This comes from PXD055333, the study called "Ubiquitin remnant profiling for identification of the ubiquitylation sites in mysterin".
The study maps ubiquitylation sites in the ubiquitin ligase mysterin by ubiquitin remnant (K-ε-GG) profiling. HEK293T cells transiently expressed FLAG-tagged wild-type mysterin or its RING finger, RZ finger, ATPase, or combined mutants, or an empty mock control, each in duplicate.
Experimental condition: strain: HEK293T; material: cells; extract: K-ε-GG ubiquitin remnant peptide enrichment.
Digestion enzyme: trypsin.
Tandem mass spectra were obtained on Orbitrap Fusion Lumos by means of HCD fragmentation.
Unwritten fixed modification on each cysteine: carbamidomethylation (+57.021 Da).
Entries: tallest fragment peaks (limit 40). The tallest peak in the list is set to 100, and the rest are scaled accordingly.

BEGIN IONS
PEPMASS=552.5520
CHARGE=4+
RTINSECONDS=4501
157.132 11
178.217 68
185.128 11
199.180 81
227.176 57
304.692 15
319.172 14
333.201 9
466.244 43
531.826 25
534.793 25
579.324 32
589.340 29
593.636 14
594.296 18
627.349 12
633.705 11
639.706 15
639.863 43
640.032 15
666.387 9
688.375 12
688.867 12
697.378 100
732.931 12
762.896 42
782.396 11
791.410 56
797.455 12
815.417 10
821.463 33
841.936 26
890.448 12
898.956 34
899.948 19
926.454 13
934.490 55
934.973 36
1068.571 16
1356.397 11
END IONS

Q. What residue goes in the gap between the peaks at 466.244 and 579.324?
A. The gap comes to 113.080. The residue that fits is leucine or isoleucine (L/I), residue mass 113.084.

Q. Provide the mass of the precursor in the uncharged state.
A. It comes to 2206.179 Da, via (m/z − 1.00728) × 4.

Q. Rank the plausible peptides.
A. ILIANTGMDTDKIK[+114.0429]IFGSR
Certainty: fairly confident, 90%
Other candidates: ILIANTGMDTDK[+114.0429]IKIFGSR - doubtful, 5%

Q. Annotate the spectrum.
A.
- 319.172: y3
- 466.244: y4
- 579.324: y5
- 821.463: y6
- 531.826: y8++
- 589.340: y9++
- 639.863: y10++
- 697.378: y11++
- 762.896: y12++
- 791.410: y13++
- 841.936: y14++
- 898.956: y15++
- 227.176: b2
- 688.375: y11-H2O++
- 688.867: y11-NH3++
- 782.396: y13-H2O++
- 890.448: y15-NH3++
- 666.387: b7-NH3
- 199.180: a2
- 157.132: int. IA-CO
- 185.128: int. IA

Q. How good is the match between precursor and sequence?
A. The expected m/z is 552.5518, making the error +0.4 ppm.

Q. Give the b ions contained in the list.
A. b2.